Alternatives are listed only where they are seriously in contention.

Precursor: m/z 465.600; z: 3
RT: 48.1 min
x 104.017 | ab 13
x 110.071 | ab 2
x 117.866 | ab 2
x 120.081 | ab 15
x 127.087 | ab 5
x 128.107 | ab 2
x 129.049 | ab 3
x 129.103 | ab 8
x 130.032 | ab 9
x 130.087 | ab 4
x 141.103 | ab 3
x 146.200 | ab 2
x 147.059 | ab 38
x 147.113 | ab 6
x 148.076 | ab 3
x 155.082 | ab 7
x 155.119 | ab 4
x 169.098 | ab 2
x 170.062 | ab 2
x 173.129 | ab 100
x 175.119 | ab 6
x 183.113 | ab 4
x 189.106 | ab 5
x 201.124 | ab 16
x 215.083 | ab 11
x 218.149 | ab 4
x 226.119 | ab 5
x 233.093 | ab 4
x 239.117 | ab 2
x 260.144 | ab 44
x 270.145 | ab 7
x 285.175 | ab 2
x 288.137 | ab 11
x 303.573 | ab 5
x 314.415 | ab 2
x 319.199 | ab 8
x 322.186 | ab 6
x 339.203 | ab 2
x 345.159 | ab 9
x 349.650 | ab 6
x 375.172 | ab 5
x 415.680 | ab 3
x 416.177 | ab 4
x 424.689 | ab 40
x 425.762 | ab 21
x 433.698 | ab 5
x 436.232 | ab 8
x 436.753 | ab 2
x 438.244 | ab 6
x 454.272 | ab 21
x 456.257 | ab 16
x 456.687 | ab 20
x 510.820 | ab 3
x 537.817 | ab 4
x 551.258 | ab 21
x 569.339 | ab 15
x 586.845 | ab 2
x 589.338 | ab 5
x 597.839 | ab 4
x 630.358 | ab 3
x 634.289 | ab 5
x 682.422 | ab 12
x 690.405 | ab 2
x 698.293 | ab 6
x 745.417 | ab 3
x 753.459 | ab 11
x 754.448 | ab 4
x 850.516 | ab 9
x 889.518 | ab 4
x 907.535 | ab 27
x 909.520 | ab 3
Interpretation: SLC(pam)LGPALIHTAK - 0.99
Mods: propionamide on C3
Formula: C62H107N17O17S
Cleavages seen: 11 of 12
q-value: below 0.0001
Residues the ladder does not order: S1-L2
Fragment ions: {"110.071": "imm(H)", "127.087": "int GP-CO", "129.103": "y(1)-H2O", "130.087": "y(1)-NH3", "141.103": "int PA-CO", "147.113": "y(1)", "155.082": "int GP", "169.098": "int PA", "173.129": "a(2)", "183.113": "b(2)-H2O", "201.124": "b(2)", "218.149": "y(2)", "226.119": "int GPA", "239.117": "int HT", "260.144": "int LC(pam)-CO", "285.175": "y(5)^2", "288.137": "int LC(pam)", "319.199": "y(3)", "339.203": "int LGPA", "345.159": "int C(pam)LG", "375.172": "b(3)", "425.762": "y(8)^2", "438.244": "y(4)-H2O", "454.272": "y(9)^2", "456.257": "y(4)", "510.820": "y(10)^2", "569.339": "y(5)", "597.839": "y(11)^2", "682.422": "y(6)", "753.459": "y(7)", "850.516": "y(8)", "889.518": "y(9)-H2O", "907.535": "y(9)"}

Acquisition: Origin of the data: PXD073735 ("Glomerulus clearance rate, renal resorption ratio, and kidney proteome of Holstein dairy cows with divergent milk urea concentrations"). The sample analysed here came from Bos taurus. Conditions of this sample: strain: German Holstein; material: kidney cortex and medulla; medium: total mixed ration, 15% crude protein. Proteolysis: trypsin. The peptides were measured on Q Exactive HF.